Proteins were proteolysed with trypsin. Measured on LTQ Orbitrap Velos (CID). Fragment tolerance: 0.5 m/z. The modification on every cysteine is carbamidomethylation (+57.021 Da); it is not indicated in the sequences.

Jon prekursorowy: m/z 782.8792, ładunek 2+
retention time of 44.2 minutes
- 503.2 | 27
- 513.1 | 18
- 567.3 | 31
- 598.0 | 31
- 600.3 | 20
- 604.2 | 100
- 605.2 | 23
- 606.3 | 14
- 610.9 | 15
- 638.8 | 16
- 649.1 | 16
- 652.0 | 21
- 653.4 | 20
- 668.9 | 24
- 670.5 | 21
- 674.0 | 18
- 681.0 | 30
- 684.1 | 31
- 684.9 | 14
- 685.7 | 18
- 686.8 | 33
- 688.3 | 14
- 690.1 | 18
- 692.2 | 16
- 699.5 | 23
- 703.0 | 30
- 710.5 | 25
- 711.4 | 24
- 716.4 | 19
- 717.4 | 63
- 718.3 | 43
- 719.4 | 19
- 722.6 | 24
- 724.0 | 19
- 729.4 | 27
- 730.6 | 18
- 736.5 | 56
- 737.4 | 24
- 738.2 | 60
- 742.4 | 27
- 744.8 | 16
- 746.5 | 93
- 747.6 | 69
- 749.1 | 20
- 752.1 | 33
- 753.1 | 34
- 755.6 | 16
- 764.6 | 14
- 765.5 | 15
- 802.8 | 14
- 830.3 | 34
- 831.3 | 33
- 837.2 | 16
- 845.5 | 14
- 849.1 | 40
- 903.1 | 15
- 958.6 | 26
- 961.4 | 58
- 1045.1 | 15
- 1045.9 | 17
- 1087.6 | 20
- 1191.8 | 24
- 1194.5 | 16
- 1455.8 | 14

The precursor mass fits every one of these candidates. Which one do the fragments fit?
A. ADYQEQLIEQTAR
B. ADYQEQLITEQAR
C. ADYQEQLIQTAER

ADYQEQLITEQAR, candidate B. Matched b and y fragment ions: 8 for A, 10 for B and 8 for C.

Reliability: almost certain
Ion assignments:
y4 503.2
y5 604.2
y5 isotope 605.2
y11++ 690.1
y6 717.4
y7 830.3
y8 958.6
b8 961.4
y9 1087.6